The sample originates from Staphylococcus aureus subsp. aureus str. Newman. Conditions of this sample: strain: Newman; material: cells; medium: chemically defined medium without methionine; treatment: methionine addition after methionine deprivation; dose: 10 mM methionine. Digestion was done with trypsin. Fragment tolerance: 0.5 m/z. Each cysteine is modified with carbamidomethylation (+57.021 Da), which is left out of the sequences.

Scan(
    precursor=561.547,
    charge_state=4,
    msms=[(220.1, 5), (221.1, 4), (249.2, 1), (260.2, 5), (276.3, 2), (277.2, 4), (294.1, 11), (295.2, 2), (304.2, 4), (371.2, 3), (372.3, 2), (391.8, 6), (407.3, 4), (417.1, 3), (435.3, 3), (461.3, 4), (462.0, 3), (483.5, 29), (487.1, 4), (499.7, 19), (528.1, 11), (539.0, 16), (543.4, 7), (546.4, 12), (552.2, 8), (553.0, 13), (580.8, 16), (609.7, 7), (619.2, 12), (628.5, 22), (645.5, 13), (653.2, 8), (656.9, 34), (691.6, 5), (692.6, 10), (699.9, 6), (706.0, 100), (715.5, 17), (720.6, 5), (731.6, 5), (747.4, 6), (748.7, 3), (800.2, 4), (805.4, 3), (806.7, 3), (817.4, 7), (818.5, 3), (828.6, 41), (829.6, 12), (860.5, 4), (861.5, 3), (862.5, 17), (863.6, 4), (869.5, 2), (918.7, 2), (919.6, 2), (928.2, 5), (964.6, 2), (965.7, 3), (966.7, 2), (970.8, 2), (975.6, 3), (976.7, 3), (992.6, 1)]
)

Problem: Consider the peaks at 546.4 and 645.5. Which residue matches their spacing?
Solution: The gap is 99.1, which matches valine (V), residue mass 99.1.

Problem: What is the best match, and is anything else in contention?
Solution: KFIDNELKEASVSHVEIER
Match confidence: near certain

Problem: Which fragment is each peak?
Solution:
- b2+, 276.3
- y2+, 304.2
- y13+++, 499.7
- y4+, 546.4
- y15+++, 580.8
- y11++, 628.5
- y5+, 645.5
- y17+++, 656.9
- y12++, 692.6
- y18+++, 706.0
- b13++, 731.6
- b6+, 747.4
- b14++, 800.2
- b7+, 860.5
- b7+ M+1, 861.5
- y7+, 869.5
- y16++, 928.2

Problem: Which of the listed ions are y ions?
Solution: y2, y4, y5, y7, y11, y12, y13, y15, y16, y17 and y18.